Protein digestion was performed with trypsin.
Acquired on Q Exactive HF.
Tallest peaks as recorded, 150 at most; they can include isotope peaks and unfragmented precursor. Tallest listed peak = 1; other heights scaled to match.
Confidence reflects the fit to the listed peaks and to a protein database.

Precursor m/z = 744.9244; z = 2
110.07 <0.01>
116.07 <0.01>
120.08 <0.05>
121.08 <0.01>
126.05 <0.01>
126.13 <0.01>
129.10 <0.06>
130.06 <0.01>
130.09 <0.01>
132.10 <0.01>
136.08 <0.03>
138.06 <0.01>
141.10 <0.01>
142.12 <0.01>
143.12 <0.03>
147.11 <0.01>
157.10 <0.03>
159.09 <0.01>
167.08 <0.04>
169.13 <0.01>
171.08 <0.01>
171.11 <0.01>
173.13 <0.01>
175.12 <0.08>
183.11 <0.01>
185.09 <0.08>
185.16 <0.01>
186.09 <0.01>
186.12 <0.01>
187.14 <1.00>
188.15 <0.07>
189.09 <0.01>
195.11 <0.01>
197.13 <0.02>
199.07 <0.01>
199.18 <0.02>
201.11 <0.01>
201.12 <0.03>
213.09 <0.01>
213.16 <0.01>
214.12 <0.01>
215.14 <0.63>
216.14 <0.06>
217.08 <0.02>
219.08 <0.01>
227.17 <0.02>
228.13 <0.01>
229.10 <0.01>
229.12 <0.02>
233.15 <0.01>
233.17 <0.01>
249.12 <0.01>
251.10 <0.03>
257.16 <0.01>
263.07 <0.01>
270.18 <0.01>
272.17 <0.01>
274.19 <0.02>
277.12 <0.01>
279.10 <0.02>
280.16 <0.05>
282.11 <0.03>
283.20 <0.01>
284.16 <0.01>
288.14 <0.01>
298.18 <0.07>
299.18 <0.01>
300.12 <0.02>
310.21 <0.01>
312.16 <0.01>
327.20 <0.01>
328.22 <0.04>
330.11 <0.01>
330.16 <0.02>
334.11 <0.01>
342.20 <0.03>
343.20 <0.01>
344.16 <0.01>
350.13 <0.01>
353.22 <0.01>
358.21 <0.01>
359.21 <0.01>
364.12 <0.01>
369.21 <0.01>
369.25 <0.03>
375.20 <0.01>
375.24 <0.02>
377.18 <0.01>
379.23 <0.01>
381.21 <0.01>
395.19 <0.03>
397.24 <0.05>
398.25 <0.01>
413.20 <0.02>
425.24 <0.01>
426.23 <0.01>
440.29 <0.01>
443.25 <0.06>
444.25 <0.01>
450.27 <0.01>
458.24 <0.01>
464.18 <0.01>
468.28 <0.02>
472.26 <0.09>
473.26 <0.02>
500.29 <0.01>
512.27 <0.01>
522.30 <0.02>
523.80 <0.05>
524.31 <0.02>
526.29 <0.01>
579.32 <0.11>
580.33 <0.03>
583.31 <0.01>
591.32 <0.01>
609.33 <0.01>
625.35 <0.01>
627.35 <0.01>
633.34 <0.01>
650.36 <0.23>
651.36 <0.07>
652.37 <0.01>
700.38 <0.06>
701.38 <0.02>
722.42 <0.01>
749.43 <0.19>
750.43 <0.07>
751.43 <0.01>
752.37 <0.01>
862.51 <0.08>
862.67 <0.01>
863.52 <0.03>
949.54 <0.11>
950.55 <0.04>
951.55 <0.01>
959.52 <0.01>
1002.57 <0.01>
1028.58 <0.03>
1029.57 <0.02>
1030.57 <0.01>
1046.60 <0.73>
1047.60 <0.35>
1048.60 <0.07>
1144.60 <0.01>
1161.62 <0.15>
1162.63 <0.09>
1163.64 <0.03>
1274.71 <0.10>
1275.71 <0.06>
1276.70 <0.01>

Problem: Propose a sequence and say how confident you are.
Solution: TLLDPSLVAGFTVR, 0.99

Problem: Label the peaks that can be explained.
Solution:
immonium F: 120.08
immonium F isotope: 121.08
internal-VA-CO: 143.12
internal-PS-CO: 157.10
internal-PS-H2O: 167.08
internal-VA: 171.11
internal-SL-CO: 173.13
y1+: 175.12
internal-SL-H2O: 183.11
internal-PS: 185.09
internal-LV-CO: 185.16
a2+: 187.14
a2+ isotope: 188.15
b2-H2O+: 197.13
internal-LL-CO: 199.18
internal-SL: 201.12
internal-DP: 213.09
internal-LV: 213.16
b2+: 215.14
b2+ isotope: 216.14
internal-LL: 227.17
internal-VAG: 228.13
internal-LD: 229.12
internal-FT: 249.12
y2-NH3+: 257.16
y2+: 274.19
internal-PSL-H2O: 280.16
internal-DPS-H2O: 282.11
internal-PSL: 298.18
internal-PSL isotope: 299.18
internal-DPS: 300.12
b3-H2O+: 310.21
b3+: 328.22
internal-LLD: 342.20
y3-NH3+: 358.21
internal-VAGF: 375.20
internal-AGFT: 377.18
internal-PSLV: 397.24
internal-PSLV isotope: 398.25
internal-LDPS: 413.20
b4-H2O+: 425.24
b4+: 443.25
b4+ isotope: 444.25
internal-PSLVA: 468.28
y4+: 522.30
y10++: 523.80
y10++ isotope: 524.31
y5+: 579.32
y5+ isotope: 580.33
b6-H2O+: 609.33
y6-NH3+: 633.34
y6+: 650.36
y6+ isotope: 651.36
y6+ 2nd isotope: 652.37
y7+: 749.43
y7+ isotope: 750.43
y7+ 2nd isotope: 751.43
y8+: 862.51
y8+ isotope: 863.52
y9+: 949.54
y9+ isotope: 950.55
y9+ 2nd isotope: 951.55
y10-H2O+: 1028.58
y10+: 1046.60
y10+ isotope: 1047.60
y10+ 2nd isotope: 1048.60
y11-NH3+: 1144.60
y11+: 1161.62
y11+ isotope: 1162.63
y11+ 2nd isotope: 1163.64
y12+: 1274.71
y12+ isotope: 1275.71